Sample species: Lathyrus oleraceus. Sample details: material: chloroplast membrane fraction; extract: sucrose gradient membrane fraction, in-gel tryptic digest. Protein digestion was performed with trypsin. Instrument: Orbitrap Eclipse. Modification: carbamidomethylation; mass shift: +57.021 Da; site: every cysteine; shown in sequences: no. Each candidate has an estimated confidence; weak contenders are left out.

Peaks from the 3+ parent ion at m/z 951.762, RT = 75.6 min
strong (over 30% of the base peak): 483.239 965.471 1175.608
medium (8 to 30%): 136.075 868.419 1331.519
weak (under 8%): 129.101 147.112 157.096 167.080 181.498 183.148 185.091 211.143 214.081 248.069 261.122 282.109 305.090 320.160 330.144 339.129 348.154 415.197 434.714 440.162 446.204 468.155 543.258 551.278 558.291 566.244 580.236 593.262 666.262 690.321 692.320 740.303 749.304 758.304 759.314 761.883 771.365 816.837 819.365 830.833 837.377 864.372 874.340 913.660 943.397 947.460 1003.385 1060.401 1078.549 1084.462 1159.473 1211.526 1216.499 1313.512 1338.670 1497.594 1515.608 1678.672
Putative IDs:
1) SCGYKYDEGVGDPSYPIPPGYQFEK, 99%
PTMs: only the fixed ones
Theoretical neutral mass: 2852.2640 Da
Cleavages seen: 18 of 24
Measured neutral mass: 2852.264 Da
Identified fragments: 147.112 = y1, 551.278 = y4, 771.365 = y6, 868.419 = y7, 434.714 = y7^2, 965.471 = y8, 483.239 = y8^2, 1078.549 = y9, 1175.608 = y10, 1338.670 = y11, 761.883 = y13^2, 248.069 = b2, 305.090 = b3, 468.155 = b4, 759.314 = b6, 874.340 = b7, 1003.385 = b8, 1060.401 = b9, 1159.473 = b10, 580.236 = b10^2, 1216.499 = b11, 1331.519 = b12, 666.262 = b12^2, 1515.608 = b14, 758.304 = b14^2, 1678.672 = b15, 129.101 = y1-H2O, 947.460 = y8-H2O, 1313.512 = b12-H2O, 1497.594 = b14-H2O, 749.304 = b14-H2O^2, 830.833 = b15-H2O^2, 440.162 = a4, 157.096 = int GV, 167.080 = int PS-H2O, 183.148 = int PI-CO, 185.091 = int PS, 211.143 = int PI, 261.122 = int YP, 330.144 = int PSY-H2O, 348.154 = int PSY, 415.197 = int PPGY, 446.204 = int PGYQ, 543.258 = int PPGYQ, 558.291 = int PSYPI, 690.321 = int PPGYQF, 136.075 = imm(Y)